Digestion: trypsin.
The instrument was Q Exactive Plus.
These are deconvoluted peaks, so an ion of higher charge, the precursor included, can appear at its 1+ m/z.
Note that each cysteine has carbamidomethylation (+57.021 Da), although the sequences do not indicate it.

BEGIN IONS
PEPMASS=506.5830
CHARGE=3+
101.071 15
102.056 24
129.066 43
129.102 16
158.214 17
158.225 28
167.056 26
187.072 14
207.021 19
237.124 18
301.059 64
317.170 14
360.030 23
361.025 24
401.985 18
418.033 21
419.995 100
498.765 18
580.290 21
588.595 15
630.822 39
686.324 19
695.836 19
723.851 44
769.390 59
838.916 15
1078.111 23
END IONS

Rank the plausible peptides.
  AGETYNIGGHNEKK (confident)

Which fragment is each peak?
y(7) (769.390); y(9)^2+ (498.765); y(10)^2+ (580.290); y(11)^2+ (630.822); y(13)^2+ (723.851); b(2) (129.066); b(13)^2+ (686.324); y(1)-18 (129.102); a(2) (101.071); immonium E (102.056)